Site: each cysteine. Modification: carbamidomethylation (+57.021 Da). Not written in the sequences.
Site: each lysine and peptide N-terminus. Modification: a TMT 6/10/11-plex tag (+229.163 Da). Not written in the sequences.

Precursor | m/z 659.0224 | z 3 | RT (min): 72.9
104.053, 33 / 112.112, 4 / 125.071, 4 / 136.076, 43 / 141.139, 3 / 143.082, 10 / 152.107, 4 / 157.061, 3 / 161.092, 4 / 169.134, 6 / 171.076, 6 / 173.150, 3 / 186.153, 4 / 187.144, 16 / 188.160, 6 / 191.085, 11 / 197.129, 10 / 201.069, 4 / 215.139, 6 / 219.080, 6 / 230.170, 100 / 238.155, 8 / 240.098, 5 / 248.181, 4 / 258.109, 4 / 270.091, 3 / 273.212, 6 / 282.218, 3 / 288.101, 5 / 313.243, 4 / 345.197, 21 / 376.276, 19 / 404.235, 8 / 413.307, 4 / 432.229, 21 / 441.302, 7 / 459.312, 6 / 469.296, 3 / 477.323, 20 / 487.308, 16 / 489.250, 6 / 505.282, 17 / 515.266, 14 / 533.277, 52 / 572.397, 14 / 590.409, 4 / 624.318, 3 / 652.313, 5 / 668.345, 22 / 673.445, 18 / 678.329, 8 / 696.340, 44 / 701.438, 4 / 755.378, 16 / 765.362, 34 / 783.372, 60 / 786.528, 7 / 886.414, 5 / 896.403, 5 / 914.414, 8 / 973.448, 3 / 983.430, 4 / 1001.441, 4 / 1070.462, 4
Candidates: not identified
Measured neutral mass: 1974.045 Da

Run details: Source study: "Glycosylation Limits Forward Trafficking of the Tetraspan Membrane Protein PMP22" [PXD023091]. In terms of species, the sample is from Homo sapiens. Conditions of this sample: strain: HEK293; material: cell lysate; treatment: anti-myc co-immunoprecipitation (PMP22 bait); extract: anti-myc immunoprecipitate; method: TMT 6-plex, MudPIT LC-MS/MS. The peptides come from proteins digested with trypsin. Fragmentation method: HCD.